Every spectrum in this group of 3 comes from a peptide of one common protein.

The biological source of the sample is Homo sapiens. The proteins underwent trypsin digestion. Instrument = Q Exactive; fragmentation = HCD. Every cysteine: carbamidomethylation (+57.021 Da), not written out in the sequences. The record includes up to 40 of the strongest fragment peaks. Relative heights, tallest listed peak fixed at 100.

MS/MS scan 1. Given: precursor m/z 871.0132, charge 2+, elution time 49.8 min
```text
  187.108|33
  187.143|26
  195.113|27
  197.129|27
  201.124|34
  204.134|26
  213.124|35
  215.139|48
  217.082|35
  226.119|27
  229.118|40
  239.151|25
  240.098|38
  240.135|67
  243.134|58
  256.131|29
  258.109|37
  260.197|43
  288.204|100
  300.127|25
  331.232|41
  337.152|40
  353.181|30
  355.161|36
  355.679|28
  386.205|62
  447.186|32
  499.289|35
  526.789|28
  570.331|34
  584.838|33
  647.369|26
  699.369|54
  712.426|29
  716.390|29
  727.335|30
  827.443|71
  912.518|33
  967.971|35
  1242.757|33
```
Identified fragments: y2 +IK (260.20) | y3 +A (331.23) | b3 +KQE (386.21) | b4 +L (499.29) | b5 +A (570.33) | b6 +E (699.37) | b10^2+ (584.84) | b2-18 (239.15) | b2-17 (240.14) | b9-17^2+ (526.79)
Best hit: KQELAEKLEVEIAIK
Posterior probability: 99%

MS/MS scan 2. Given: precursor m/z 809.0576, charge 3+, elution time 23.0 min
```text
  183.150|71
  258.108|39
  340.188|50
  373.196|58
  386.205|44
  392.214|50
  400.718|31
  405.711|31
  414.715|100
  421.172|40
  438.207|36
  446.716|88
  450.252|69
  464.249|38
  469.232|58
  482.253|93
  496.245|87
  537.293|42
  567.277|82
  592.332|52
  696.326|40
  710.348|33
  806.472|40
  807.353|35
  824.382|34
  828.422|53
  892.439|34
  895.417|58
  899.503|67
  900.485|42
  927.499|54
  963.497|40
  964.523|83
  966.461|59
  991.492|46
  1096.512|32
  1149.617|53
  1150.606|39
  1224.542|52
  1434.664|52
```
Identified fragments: y4 (567.28) | y5 +E (696.33) | y6 +Q (824.38) | y7 +A (895.42) | y8 +A (966.46) | y10 +EE (1224.54) | y12 +PL (1434.66) | b4 (537.29) | b6^2+ +HA (373.20) | b7^2+ +M(+15.99) (446.72) | b8 +V (991.49) | b8^2+ (496.25) | y3-18 (386.21) | y6-17 (807.35) | b7-64 (828.42) | b7-17^2+ (438.21) | b8-64 (927.50) | a8 (963.50) | int(PLE) (340.19) | int(QEY) (421.17) | int(PLEE) (469.23)
Best hit: KHRDHAM(+15.99)VPLEEAAQEYQEK
Posterior probability: 99%

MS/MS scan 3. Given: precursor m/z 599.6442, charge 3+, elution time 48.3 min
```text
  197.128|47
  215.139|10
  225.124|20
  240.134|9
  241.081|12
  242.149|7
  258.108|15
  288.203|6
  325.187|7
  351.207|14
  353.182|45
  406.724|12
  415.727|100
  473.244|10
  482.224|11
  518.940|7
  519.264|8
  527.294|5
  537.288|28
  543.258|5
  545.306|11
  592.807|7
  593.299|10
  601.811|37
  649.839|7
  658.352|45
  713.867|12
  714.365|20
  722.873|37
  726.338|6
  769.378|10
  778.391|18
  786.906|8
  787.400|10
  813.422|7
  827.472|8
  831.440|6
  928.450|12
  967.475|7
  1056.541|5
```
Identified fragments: y2 +LR (288.20) | y4 +EQ (545.31) | y5^2+ +R (351.21) | y6^2+ +E (415.73) | y7^2+ +D (473.24) | y8^2+ +K (537.29) | y9^2+ +E (601.81) | y10^2+ +L (658.35) | y11^2+ +E (722.87) | y12^2+ +Q (786.91) | b2 +(-17.03)-QL (225.12) | b3 +Q (353.18) | b4 +E (482.22) | b8 (967.48) | y4-18 (527.29) | y6-17 (813.42) | y6-18^2+ (406.72) | y7-17 (928.45) | y8-17 (1056.54) | y9-18^2+ (592.81) | y9-17^2+ (593.30) | y10-17^2+ (649.84) | y11-18^2+ (713.87) | y11-17^2+ (714.37) | y12-17^2+ (778.39) | a2 (197.13) | a3 (325.19) | int(LQ) (242.15) | int(QE) (258.11) | y12^2+ M+1 (787.40)
Best hit: (-17.03)-QLQELEKDEREQLR
Posterior probability: 99%

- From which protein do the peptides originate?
  E3 ubiquitin-protein ligase TRIM21 (TRIM21, P19474).

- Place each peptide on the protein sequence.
  KHRDHAMVPLEEAAQEYQEK (119-138), KQELAEKLEVEIAIK (149-163), QLQELEKDEREQLR (196-209).

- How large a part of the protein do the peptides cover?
  The peptides cover 49 of the 475 residues, i.e. 10%.